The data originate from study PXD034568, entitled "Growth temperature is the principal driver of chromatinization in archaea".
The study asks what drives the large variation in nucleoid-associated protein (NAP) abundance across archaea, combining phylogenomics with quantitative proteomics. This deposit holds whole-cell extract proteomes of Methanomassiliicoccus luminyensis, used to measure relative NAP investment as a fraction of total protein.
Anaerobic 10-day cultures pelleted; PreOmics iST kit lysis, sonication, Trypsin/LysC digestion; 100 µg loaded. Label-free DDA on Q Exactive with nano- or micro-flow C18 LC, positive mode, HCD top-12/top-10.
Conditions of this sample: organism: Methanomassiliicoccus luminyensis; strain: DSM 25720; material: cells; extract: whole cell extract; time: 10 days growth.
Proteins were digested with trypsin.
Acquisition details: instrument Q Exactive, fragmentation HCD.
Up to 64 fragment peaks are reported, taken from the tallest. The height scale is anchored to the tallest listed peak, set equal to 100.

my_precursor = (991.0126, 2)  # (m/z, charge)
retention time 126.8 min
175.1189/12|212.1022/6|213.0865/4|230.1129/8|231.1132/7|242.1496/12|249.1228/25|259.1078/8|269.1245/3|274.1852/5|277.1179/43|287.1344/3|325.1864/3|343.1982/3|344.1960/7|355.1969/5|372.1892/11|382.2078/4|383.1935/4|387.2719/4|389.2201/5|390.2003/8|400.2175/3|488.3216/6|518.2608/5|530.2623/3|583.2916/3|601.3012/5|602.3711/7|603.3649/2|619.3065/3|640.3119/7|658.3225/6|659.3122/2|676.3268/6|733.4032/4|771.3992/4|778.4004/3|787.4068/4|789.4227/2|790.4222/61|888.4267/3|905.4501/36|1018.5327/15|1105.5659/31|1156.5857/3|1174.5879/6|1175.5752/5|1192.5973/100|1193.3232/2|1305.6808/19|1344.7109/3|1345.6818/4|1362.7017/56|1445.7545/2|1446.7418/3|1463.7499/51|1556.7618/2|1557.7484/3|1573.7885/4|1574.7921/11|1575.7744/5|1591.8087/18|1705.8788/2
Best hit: EFIQTGISSIDGMNTLVR
Chance of being right: 90%
PTMs: none
Formula: C85H141N23O29S
Monoisotopic mass: 1979.9986 Da
Precursor error: +6.1 ppm
Bonds covered: 15 of 17
From protein: A-type ATP synthase subunit B (atpB, R9T4G3)
Protein positions: 128-145
Precursor neutral mass: 1980.011 Da
Annotation:
175.12: y(1)
212.10: QT-H2O internal
230.11: QT internal
242.15: IQ internal
249.12: a(2)
259.11: b(2)-H2O
269.12: QTG-H2O internal
274.19: y(2)
277.12: b(2)
287.13: QTG internal
325.19: IQT-H2O internal
343.20: IQT internal
372.19: b(3)-H2O
387.27: y(3)
389.22: FIQ internal
390.20: b(3)
400.22: IQTG internal
488.32: y(4)
518.26: b(4)
601.30: b(5)-H2O
619.31: b(5)
658.32: b(6)-H2O
676.33: b(6)
733.40: y(6)
771.40: b(7)-H2O
787.41: y(15)-H2O++
790.42: y(7)
888.43: y(8)-NH3
905.45: y(8)
1018.53: y(9)
1105.57: y(10)
1174.59: y(11)-H2O
1175.58: y(11)-NH3
1192.60: y(11)
1305.68: y(12)
1345.68: y(13)-NH3
1362.70: y(13)
1463.75: y(14)
1573.79: y(15)-H2O
1574.79: y(15)-NH3
1591.81: y(15)